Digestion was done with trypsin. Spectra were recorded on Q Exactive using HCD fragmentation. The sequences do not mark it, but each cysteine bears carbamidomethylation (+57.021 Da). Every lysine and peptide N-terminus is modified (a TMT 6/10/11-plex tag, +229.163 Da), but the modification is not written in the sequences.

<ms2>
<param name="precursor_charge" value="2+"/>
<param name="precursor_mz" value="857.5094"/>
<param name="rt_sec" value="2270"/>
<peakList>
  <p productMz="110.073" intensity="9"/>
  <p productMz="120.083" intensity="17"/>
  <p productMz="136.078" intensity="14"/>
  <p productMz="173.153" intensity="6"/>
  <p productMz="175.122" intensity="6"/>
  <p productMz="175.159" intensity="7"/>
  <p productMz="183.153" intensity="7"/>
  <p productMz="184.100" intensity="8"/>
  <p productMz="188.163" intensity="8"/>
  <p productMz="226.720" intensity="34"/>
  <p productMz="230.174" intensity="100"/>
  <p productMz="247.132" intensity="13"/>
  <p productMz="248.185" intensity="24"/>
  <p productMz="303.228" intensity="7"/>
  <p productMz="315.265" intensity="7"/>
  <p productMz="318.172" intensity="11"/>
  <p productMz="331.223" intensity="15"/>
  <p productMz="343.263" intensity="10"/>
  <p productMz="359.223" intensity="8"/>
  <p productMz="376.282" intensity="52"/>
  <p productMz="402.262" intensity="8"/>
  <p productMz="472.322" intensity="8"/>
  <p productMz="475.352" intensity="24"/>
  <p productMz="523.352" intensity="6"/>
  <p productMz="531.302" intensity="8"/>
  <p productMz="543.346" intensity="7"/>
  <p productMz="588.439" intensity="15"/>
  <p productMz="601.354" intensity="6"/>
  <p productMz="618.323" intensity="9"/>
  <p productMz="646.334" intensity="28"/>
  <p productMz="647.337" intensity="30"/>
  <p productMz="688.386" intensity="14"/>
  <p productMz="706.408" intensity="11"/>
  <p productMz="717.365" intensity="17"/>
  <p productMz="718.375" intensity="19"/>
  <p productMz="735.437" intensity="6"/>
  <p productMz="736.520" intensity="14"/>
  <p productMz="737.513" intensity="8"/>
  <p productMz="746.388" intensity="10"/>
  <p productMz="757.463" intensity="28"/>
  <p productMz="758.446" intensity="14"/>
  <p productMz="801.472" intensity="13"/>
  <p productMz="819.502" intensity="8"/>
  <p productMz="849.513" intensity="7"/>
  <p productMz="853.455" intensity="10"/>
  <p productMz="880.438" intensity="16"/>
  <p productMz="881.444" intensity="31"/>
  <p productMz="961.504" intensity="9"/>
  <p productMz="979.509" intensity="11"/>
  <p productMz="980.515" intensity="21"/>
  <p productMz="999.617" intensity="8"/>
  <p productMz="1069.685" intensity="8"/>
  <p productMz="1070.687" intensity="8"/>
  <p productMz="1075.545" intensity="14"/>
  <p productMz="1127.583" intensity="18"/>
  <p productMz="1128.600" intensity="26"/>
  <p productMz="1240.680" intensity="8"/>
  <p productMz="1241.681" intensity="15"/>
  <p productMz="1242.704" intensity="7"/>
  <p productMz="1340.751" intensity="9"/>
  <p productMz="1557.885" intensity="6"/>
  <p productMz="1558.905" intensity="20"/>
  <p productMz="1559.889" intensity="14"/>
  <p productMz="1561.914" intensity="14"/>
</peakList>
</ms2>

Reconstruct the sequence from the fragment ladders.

The precursor at m/z 857.5094 with charge 2+ has a neutral mass of 1713.004 Da.

y ladder (C-terminus first), start = water + proton (19.018):
y1 376.282: +357.264 = K(+229.16)
y2 475.352: +99.070 = V
y3 588.439: +113.087 = L/I
Gap between the last y ion and the whole peptide (MH+): 1125.57 = residues not identified by this step

The b series is read from the N-terminus and starts from a proton (1.007):
b1 331.223: +330.216 = T with the terminal +229.16
b2 402.262: +71.039 = A
b3 531.302: +129.040 = E
b4 646.334: +115.032 = D
b6 880.438: +234.104 = maybe A + Y, or F + S, or H + P; order not shown
b7 979.509: +99.071 = V

The complement of y 588.439 lies 147.07 from b 979.509: F

Together the steps give TAED[234.104 Da]VFLVK, with each open stretch written as its mass. Leu and Ile weigh the same, so both are written L.

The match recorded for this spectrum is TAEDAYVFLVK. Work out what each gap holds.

AY weighs 234.100, for the gap of 234.104.
Its calculated mass is 1712.975 Da, and the precursor gives 1713.004.

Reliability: near certain, 99%
Peak annotations:
120.083	immonium F
136.078	immonium Y
230.174	tag ion
303.228	a1
331.223	b1
376.282	y1
402.262	b2
475.352	y2
531.302	b3
588.439	y3
646.334	b4
880.438	b6
961.504	b7-H2O
979.509	b7